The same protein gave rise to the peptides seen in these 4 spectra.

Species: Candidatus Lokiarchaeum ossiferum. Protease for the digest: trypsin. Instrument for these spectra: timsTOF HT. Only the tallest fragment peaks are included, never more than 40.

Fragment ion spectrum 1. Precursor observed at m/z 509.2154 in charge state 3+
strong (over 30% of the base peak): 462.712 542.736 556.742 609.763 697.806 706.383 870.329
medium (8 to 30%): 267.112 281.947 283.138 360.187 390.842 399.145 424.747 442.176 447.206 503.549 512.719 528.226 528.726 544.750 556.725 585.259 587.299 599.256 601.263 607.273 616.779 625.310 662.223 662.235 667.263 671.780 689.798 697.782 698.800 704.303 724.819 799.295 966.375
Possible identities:
#1 MYFLTAHHC(cam)GMGT (almost certain, 99%)
Marked peaks:
ion	m/z
a2	267.11
b3	442.18
internal TAHH	447.21
y10²⁺	542.74
y11-H2O²⁺	607.27
b10²⁺	609.76
y6	662.24
y12²⁺	697.81
y7	799.30
y8	870.33

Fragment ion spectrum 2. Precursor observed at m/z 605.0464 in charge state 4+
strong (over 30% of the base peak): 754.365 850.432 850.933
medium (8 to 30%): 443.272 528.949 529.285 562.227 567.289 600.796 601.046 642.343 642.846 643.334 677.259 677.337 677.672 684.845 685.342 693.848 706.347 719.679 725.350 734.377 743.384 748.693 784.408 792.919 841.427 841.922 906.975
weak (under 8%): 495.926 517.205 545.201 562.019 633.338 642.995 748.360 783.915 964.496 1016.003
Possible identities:
#1 GVSGSCNIDVVCPEGDGRRDIIR (almost certain, 99%)
Marked peaks:
ion	m/z
y7²⁺	443.27
y13³⁺	495.93
y14³⁺	528.95
y14³⁺ M+1	529.29
y15³⁺	567.29
precursor-NH3⁴⁺	600.80
precursor-NH3⁴⁺ M+1	601.05
y11-H2O²⁺	633.34
y11²⁺	642.34
y11²⁺ M+1	642.85
y17³⁺	643.00
y18³⁺	677.34
y18³⁺ M+1	677.67
y12-H2O²⁺	684.85
y12-NH3²⁺	685.34
y12²⁺	693.85
y19³⁺	706.35
y20³⁺	725.35
y13-H2O²⁺	734.38
y13²⁺	743.38
b22³⁺	748.36
b22³⁺ M+1	748.69
y21³⁺	754.37
y14-H2O²⁺	783.92
y14-NH3²⁺	784.41
y14²⁺	792.92
y15-H2O²⁺	841.43
y15-NH3²⁺	841.92
y15²⁺	850.43
y15²⁺ M+1	850.93
y16²⁺	906.98

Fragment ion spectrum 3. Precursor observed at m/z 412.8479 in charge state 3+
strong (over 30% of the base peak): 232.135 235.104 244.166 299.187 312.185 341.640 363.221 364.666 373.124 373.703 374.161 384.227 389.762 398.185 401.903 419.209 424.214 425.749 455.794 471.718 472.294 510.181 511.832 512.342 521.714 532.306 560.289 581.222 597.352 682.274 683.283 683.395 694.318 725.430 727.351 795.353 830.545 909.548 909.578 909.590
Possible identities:
#1 MYFLTAHHC(cam)G (almost certain, 99%)
Marked peaks:
ion	m/z
y6²⁺	341.64
y3	373.12
y7²⁺	398.19
y8²⁺	471.72
y4	510.18
y5	581.22
y6	682.27
b6	727.35
y7	795.35

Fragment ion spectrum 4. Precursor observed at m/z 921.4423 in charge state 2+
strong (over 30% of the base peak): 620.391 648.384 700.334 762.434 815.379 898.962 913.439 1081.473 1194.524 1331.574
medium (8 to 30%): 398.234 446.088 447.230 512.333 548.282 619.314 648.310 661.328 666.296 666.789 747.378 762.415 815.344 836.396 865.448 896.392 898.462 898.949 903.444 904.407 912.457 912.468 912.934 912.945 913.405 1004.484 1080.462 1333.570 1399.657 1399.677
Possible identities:
#1 VLGQLHGGPSSCSATGTNR (almost certain, 99%)
Marked peaks:
ion	m/z
b4	398.23
y4	447.23
y5	548.28
y6	619.31
a6	620.39
b6	648.38
y14²⁺	666.30
b8	762.43
y17²⁺	815.38
y9	896.39
precursor-H2O²⁺	912.46
precursor-NH3²⁺	912.93
y11	1080.46
y11 M+1	1081.47
y13	1194.52
y14	1331.57

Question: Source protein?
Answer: Protease 1 (P15636, Achromobacter lyticus).

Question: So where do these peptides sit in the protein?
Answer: GVSGSCNIDVVCPEGDGRRDIIR (206-228), MYFLTAHHCG (255-264), MYFLTAHHCGMGT (255-267), VLGQLHGGPSSCSATGTNR (410-428).

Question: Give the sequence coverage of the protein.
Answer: That is 55 of 653 residues, so 8%.